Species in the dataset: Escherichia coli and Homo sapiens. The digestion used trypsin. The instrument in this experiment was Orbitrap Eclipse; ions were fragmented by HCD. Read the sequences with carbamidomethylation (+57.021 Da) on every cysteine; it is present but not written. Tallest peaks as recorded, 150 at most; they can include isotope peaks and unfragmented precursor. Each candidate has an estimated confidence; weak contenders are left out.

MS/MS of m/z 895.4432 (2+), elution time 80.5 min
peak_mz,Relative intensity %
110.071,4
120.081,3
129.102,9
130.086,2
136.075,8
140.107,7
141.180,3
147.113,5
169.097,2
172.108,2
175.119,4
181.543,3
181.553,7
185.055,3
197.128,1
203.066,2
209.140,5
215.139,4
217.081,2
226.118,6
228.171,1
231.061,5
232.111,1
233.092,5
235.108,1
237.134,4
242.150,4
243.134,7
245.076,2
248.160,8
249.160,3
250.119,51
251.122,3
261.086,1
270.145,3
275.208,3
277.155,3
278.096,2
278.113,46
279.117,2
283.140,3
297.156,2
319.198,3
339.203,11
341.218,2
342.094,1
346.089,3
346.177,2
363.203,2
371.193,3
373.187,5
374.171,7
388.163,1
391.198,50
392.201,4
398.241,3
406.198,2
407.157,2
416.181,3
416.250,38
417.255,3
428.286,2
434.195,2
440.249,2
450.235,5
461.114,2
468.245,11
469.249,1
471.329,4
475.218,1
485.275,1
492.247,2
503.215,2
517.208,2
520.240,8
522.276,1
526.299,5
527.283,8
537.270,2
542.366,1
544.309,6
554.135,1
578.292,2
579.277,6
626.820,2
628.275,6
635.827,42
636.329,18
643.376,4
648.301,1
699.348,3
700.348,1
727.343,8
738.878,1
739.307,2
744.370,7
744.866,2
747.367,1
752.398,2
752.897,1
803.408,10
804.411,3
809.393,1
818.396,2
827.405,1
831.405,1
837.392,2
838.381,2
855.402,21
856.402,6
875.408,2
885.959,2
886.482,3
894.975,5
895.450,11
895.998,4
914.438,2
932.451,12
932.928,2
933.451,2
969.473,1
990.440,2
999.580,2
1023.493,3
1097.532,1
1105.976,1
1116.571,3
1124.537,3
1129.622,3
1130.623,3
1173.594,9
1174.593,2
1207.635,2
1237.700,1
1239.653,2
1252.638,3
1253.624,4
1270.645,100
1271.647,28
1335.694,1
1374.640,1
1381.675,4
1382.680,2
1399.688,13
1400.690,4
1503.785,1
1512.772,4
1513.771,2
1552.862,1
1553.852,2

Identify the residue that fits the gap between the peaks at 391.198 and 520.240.
The difference is 129.042, which corresponds to glutamate (E), residue mass 129.043.

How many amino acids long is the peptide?
15 residues in total.

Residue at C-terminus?
K = lysine.

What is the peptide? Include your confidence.
1) NYLEPGK(prop)ECVQPATK (probable)

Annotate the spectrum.
1270.645,y11
250.119,a2
391.198,b3
278.113,b2
635.827,y11++
416.250,y4
1271.647,y11 M+1
636.329,y11++ M+1
1399.688,y12
932.451,y8
339.203,internal-PGK(prop)
468.245,internal-EPGK(prop)
803.408,y7
129.102,y1-H2O
1173.594,y10
136.075,Y immonium
527.283,y5-NH3
520.240,b4
727.343,b12-H2O++
248.160,y2
243.134,internal-LE
374.171,b3-NH3
226.118,internal-QP
544.309,y5
628.275,internal-PGK(prop)EC
147.113,y1
373.187,b3-H2O
526.299,y5-H2O
392.201,b3 M+1
1381.675,y12-H2O
1400.690,y12 M+1
242.150,internal-GK(prop)
1512.772,y13
1253.624,y11-NH3
643.376,y6
215.139,internal-LE-CO
371.193,internal-GK(prop)E
251.122,a2 M+1
249.160,internal-YL-CO
1252.638,y11-H2O
270.145,internal-PAT
398.241,y4-H2O
1116.571,y9
417.255,y4 M+1
277.155,internal-YL
319.198,y3
804.411,y7 M+1
363.203,a3
169.097,internal-PA
130.086,y1-NH3
279.117,b2 M+1
297.156,internal-QPA
503.215,b4-NH3
1382.680,y12-H2O M+1
626.820,y11-H2O++
1174.593,y10 M+1
933.451,y8 M+1
406.198,internal-YLE
492.247,a4
517.208,internal-ECVQ
914.438,y8-H2O
1513.771,y13 M+1
578.292,y10-H2O++
469.249,internal-EPGK(prop) M+1
969.473,b8-H2O
261.086,b2-NH3
388.163,internal-CVQ
1374.640,b11

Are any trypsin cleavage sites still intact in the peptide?
It has none.

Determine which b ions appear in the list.
b2, b3, b4 and b11.

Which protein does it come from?
Sarcoplasmic/endoplasmic reticulum calcium ATPase 2 (ATP2A2, P16615, Homo sapiens), residues 989 to 1003.